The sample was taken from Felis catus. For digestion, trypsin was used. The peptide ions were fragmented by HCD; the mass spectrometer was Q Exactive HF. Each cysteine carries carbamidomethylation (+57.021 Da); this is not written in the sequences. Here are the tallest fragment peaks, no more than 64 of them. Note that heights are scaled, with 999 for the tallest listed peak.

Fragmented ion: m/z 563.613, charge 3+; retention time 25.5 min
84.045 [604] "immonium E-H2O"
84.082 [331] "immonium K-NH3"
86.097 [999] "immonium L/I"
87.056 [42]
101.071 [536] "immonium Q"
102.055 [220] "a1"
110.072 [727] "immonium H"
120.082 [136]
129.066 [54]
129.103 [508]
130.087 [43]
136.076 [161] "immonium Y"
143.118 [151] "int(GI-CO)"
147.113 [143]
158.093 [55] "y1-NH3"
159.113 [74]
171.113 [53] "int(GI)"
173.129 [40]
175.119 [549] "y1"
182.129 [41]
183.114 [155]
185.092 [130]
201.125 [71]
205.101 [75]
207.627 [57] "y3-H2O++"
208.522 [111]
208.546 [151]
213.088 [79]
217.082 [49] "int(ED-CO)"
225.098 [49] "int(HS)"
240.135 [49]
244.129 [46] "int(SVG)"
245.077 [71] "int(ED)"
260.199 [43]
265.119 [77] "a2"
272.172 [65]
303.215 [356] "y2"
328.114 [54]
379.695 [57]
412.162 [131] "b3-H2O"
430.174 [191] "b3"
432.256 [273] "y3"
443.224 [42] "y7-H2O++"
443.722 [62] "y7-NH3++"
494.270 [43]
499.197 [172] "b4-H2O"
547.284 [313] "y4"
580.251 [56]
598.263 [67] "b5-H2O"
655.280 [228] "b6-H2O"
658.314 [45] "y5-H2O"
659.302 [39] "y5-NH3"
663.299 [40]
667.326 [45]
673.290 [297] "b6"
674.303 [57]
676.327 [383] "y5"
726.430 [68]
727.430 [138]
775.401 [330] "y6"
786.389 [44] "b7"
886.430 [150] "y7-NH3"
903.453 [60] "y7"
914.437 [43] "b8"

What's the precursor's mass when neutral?
Result 1687.817 Da; calc: (m/z − 1.00728) × 3.

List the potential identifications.
EYHSVGIQVEDEKR - very strong, 99%

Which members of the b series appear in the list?
b3, b6, b7 and b8.

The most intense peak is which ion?
That's immonium L/I at m/z 86.097, in other words the immonium ion of leucine or isoleucine.